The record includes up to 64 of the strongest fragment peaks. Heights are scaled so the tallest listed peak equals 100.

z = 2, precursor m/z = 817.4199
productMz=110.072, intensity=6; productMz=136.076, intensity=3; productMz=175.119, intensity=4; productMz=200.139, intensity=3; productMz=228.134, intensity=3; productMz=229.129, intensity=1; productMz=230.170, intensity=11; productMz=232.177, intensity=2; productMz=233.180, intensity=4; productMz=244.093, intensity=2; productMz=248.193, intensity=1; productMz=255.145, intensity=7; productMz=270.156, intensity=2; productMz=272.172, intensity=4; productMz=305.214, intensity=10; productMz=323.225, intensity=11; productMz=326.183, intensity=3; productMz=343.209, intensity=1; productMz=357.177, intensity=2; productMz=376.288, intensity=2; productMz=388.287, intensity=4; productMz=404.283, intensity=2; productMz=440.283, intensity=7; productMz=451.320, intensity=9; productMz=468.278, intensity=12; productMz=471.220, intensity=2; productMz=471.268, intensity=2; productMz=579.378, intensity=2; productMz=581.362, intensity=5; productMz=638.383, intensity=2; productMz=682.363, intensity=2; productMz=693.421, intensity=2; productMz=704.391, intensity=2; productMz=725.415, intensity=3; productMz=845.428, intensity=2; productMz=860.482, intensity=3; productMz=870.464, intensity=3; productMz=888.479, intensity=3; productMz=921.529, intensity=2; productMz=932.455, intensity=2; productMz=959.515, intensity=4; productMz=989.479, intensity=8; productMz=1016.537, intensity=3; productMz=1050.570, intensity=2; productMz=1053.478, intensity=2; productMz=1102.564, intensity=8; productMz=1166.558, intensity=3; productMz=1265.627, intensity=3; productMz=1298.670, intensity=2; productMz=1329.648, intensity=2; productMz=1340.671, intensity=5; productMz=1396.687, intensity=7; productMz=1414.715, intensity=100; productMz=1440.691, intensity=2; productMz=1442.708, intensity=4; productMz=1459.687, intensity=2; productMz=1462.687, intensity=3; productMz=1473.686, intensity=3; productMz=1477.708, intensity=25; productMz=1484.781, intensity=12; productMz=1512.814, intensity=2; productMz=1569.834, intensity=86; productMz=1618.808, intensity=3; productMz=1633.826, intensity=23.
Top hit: [TMTpro]-YLGSYAGM[Oxidation]QAPR - 0.99
Chemical formula: C66[13C]7H113N17[15N]2O21S | Protein's organism: Python bivittatus | Stretches of unproven order: none
Fragment annotation: imm Y 136.08; y1 175.12; y2-NH3 255.15; y2 272.17; whole tag 305.21; y3-NH3 326.18; y3 343.21; a1 440.28; b1 468.28; y4 471.27; b2 581.36; b3 638.38; y7-CH4SO 682.36; b4 725.42; y8-CH4SO 845.43; a5 860.48; b5-H2O 870.46; b5 888.48; y9-CH4SO 932.46; b6 959.52; y10-CH4SO 989.48; b7 1016.54; y10 1053.48; y11-CH4SO 1102.56; y11 1166.56; b10-CH4SO 1298.67; precursor 1633.83

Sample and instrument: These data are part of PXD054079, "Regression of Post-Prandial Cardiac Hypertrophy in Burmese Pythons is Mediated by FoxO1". The sample was obtained from Python bivittatus. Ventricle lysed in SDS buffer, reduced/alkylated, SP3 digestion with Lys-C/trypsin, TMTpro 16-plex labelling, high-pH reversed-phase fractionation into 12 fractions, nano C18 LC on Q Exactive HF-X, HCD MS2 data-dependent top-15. Experimental condition: material: heart ventricle tissue; mixed: pooled feeding timepoints (TMT multiplex). Enzyme: trypsin. Spectrometer: Q Exactive HF-X. Charge deconvolution was applied to those fragments whose charge was readable.